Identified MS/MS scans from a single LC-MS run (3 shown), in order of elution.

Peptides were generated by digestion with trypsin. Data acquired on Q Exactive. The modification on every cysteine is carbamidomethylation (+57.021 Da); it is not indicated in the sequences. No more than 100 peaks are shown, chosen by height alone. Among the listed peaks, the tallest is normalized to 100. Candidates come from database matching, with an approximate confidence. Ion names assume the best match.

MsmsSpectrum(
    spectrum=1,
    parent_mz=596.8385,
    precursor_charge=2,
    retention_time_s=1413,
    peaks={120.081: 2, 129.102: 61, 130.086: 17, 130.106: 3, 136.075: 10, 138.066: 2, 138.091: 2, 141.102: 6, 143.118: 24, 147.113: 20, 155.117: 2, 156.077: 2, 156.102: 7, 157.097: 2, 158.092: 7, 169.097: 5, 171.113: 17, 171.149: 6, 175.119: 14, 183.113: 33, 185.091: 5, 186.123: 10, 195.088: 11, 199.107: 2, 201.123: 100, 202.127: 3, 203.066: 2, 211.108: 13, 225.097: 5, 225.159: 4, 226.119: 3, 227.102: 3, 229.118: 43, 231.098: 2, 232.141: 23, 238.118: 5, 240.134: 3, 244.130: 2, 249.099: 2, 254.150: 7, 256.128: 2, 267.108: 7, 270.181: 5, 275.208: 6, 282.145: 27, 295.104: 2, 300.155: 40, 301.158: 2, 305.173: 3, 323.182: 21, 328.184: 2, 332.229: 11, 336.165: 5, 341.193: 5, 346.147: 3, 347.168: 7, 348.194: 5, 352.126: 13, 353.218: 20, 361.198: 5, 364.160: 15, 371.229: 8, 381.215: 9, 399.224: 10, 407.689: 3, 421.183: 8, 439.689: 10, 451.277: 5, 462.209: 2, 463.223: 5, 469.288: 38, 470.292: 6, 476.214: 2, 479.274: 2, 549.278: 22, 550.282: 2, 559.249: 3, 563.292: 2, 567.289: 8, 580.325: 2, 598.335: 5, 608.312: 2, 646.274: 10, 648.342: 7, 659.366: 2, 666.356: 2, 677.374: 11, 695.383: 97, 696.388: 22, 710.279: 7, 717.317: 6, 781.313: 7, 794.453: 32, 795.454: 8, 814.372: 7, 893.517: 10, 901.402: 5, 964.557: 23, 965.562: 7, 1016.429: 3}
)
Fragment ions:
mz,ion
147.113,y1+
275.208,y2+
332.229,y3+
469.288,y4+
695.383,y6+
348.194,y6++
794.453,y7+
893.517,y8+
964.557,y9+
229.118,b2+
300.155,b3+
399.224,b4+
129.102,y1-H2O+
130.086,y1-NH3+
451.277,y4-H2O+
580.325,y5-H2O+
677.374,y6-H2O+
211.108,b2-H2O+
282.145,b3-H2O+
381.215,b4-H2O+
201.123,a2+
371.229,a4+
143.118,internal VA-CO
171.113,internal VA
186.123,internal GK
195.088,internal HG
199.107,internal PE-CO
227.102,internal PE
249.099,internal EH-H2O
267.108,internal EH
270.181,internal VAV
323.182,internal HGK
364.160,internal PEH
421.183,internal PEHG
549.278,internal PEHGK
130.106,y1-H2O+ 13C
202.127,a2+ 13C
301.158,b3+ 13C
470.292,y4+ 13C
550.282,internal PEHGK 13C
696.388,y6+ 13C
795.454,y7+ 13C
965.562,y9+ 13C
Putative IDs: {"EVAVVPEHGKK": 0.99}

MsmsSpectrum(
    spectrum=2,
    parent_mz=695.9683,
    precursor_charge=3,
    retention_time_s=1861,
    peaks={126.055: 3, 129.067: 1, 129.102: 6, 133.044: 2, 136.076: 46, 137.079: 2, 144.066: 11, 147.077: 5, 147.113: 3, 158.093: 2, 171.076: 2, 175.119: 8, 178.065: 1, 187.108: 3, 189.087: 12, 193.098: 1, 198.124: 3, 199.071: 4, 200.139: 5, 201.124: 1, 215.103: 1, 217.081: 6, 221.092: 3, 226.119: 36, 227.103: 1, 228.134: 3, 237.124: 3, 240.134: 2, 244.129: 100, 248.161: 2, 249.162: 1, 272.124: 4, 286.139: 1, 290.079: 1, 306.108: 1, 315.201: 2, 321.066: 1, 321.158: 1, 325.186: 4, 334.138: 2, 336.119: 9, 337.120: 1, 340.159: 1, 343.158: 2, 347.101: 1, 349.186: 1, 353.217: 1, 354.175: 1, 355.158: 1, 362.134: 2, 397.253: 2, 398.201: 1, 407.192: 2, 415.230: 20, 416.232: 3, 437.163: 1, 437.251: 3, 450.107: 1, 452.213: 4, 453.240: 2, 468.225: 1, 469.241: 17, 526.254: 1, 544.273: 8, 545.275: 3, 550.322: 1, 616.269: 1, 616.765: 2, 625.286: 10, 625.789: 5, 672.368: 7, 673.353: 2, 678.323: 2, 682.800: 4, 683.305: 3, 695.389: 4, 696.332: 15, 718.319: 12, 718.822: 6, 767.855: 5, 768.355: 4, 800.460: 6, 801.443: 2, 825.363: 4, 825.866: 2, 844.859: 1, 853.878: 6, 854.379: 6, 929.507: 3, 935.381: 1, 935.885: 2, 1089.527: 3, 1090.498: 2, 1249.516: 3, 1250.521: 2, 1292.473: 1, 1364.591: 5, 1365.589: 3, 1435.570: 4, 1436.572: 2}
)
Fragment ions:
mz,ion
175.119,y1+
415.230,y3+
544.273,y4+
672.368,y5+
800.460,y6+
929.507,y7+
1089.527,y8+
625.286,y9++
1364.591,y10+
682.800,y10++
718.319,y11++
767.855,y12++
825.363,y13++
853.878,y14++
217.081,b2+
437.163,b4+
158.093,y1-NH3+
398.201,y3-NH3+
199.071,b2-H2O+
362.134,b3-H2O+
189.087,a2+
272.124,internal GDV
286.139,internal DVA
336.119,internal YGD
347.101,internal ADC
133.044,immonium C(cam)
136.076,immonium Y
137.079,immonium Y 13C
337.120,internal YGD 13C
416.232,y3+ 13C
545.275,y4+ 13C
625.789,y9++ 13C
683.305,y10++ 13C
718.822,y11++ 13C
768.355,y12++ 13C
825.866,y13++ 13C
854.379,y14++ 13C
1365.589,y10+ 13C
Putative IDs: {"DTYGDVADCCEKKEPE[Methyl]R": 0.90}

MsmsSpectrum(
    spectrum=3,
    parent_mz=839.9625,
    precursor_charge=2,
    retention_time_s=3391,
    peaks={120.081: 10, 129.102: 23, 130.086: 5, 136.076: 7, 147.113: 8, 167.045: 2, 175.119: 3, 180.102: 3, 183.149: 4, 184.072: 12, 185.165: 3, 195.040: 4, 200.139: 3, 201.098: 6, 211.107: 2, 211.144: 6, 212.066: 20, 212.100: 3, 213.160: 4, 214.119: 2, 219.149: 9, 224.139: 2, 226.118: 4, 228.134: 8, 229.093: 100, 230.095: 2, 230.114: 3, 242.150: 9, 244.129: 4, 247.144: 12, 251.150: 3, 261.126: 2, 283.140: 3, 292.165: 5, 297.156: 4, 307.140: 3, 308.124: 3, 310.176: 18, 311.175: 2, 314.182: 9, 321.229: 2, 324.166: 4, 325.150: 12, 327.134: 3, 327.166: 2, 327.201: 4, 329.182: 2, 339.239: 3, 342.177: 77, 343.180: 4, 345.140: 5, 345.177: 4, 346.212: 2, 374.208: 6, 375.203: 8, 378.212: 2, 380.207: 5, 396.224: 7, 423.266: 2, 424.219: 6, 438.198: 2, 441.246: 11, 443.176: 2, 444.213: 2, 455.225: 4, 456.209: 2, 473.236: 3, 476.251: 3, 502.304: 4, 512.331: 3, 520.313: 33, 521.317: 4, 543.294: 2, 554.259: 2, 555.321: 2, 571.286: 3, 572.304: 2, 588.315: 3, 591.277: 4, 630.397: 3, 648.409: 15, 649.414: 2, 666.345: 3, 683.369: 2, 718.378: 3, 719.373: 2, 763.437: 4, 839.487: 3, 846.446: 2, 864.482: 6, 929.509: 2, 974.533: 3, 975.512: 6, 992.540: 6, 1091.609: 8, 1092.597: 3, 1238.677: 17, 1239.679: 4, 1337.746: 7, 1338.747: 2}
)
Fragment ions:
mz,ion
147.113,y1+
310.176,y2+
520.313,y4+
648.409,y5+
763.437,y6+
864.482,y7+
992.540,y8+
1091.609,y9+
1238.677,y10+
1337.746,y11+
229.093,b2+
342.177,b3+
441.246,b4+
588.315,b5+
129.102,y1-H2O+
130.086,y1-NH3+
292.165,y2-H2O+
502.304,y4-H2O+
974.533,y8-H2O+
975.512,y8-NH3+
212.066,b2-NH3+
324.166,b3-H2O+
325.150,b3-NH3+
424.219,b4-NH3+
571.286,b5-NH3+
201.098,a2+
314.182,a3+
183.149,internal PI-CO
185.165,internal LV-CO
200.139,internal NL-CO
211.144,internal PI
213.160,internal LV
219.149,internal VF-CO
228.134,internal NL
230.114,internal QT
244.129,internal DK
247.144,internal VF
327.166,internal TDK-H2O
327.201,internal NLV
329.182,internal VQT
339.239,internal KPI
345.140,internal QTD
345.177,internal TDK
346.212,internal VFV
374.208,internal PIY
375.203,internal FVQ
444.213,internal VQTD
473.236,internal QTDK
476.251,internal FVQT
120.081,immonium F
136.076,immonium Y
230.095,b2+ 13C
343.180,b3+ 13C
521.317,y4+ 13C
649.414,y5+ 13C
1239.679,y10+ 13C
1338.747,y11+ 13C
Putative IDs: {"NNLVFVQTDKPIYK": 0.99}